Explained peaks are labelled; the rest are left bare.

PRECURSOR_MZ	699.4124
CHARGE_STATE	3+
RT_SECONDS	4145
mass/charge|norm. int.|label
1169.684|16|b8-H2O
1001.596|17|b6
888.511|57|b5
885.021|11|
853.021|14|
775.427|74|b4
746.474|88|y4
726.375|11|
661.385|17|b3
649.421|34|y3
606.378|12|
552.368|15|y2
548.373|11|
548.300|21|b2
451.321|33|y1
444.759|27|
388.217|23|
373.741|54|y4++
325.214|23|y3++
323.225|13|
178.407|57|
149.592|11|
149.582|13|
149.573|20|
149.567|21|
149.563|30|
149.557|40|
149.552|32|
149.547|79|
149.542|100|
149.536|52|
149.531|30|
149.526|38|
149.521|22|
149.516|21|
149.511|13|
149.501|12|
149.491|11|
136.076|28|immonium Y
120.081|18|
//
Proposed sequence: [+304.2071]-DQLNIIVSYPPTK[+304.2071] (confidence 99%)
Mods: a TMTpro tag on the N-terminus and a TMTpro tag on K13
Formula: C84[13C]14H160N18[15N]4O27
Monoisotopic mass: 2095.2174 Da
Error: -1.0 ppm
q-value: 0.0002
Taxon: Homo sapiens
Neutral mass: 2095.215 Da

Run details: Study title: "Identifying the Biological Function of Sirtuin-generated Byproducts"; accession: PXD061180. Taxon: Homo sapiens. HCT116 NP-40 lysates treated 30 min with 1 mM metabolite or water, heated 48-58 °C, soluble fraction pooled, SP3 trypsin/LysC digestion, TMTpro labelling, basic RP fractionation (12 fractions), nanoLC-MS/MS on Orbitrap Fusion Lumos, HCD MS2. Sample details: strain: HCT116; material: cell lysate; extract: soluble fraction after 48-58 °C heat gradient; multiplexed treatments: water control, O-acetyl-ADP-ribose, ADP-ribose, nicotinamide, NAD, AMP (1 mM each). Proteins were digested with trypsin. Data were collected with HCD fragmentation on Orbitrap Fusion Lumos.